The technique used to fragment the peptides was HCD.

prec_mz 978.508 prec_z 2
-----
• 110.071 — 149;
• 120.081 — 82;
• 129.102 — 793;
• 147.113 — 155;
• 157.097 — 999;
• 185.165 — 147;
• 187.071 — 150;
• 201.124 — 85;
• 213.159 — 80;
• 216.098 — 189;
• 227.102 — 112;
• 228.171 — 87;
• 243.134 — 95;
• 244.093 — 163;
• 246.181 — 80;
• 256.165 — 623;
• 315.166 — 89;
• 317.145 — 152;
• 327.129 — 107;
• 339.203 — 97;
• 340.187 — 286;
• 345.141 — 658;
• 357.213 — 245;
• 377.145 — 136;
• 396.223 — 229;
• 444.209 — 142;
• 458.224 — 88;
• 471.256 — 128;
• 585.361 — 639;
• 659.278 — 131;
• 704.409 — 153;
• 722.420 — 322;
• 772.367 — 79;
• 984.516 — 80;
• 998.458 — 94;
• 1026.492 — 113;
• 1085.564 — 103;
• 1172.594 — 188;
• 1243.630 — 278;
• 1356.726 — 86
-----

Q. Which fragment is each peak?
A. 147.113 y1 +K | 246.181 y2 +V | 585.361 y5 +PEL | 722.420 y6 +H | 984.516 y8 +FD | 1085.564 y9 +T | 1172.594 y10 +S | 1243.630 y11 +A | 1356.726 y12 +I | 157.097 b1 +[Carbamyl]-L | 256.165 b2 +V | 357.213 b3 +T | 471.256 b5 +GG | 704.409 y6-18 | 339.203 b3-18 | 396.223 b4-18 | 129.102 a1 | 228.171 a2 | 185.165 int LV-28 | 187.071 int GE | 201.124 int VT | 213.159 int LV | 216.098 int TGG | 227.102 int PE | 243.134 int EI | 244.093 int GGE | 315.166 int VTGG | 340.187 int PEL | 345.141 int TGGE | 110.071 immonium H | 120.081 immonium F

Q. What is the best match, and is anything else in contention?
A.
- [Carbamyl]-LVTGGEIASTFDHPELVK [high, 99%]